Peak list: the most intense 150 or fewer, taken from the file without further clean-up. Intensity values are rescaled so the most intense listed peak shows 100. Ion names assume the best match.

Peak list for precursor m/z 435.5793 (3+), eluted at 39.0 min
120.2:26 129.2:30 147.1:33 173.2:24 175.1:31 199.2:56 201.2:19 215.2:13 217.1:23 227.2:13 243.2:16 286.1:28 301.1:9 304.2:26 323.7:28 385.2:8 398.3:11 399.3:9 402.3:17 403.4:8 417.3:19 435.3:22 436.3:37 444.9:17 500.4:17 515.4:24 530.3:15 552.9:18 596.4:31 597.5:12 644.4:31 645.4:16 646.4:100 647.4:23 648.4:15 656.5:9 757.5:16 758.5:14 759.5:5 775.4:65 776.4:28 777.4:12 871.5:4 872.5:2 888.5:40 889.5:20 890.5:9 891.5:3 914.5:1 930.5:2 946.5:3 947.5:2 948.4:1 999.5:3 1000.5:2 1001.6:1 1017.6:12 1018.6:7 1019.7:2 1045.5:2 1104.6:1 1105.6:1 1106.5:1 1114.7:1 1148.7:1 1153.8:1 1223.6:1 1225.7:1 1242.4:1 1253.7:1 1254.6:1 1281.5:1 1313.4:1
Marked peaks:
mz,ion
129.2,y1-H2O
147.1,y1
173.2,a2
201.2,b2
323.7,y5^2+
385.2,y3-NH3
402.3,y3
417.3,b4
444.9,y7^2+
500.4,y8-H2O^2+
515.4,y4
530.3,b5 or b9^2+
552.9,y9^2+
596.4,y10^2+
646.4,y5
647.4,y5 isotope
757.5,y6-H2O
775.4,y6
776.4,y6 isotope
871.5,y7-NH3
872.5,y7-NH3 isotope
888.5,y7
889.5,y7 isotope
999.5,y8-H2O
1017.6,y8
1018.6,y8 isotope
Putative IDs:
#1 ISSELEMLRVK (prob. 0.99)
Chemical formula: C56H101N15O18S | Monoisotopic mass: 1303.7170 Da | Explained intensity: 57% | Bond coverage: 9 of 10 | Protein match: Leucine zipper protein 1 (Luzp1, Q8R4U7) | Taxon: Mus musculus | Observed mass: 1303.716 Da

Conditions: Derived from Mus musculus. The sample: strain: TX1072 female embryonic stem cell line or derived clone; material: embryonic stem cell nuclear extract; extract: anti-FLAG immunoprecipitation, on-bead digest. Cleaved with trypsin. Fragmentation was carried out by HCD, with Orbitrap Fusion as the instrument. Expect fragment mass errors of up to 0.5 m/z.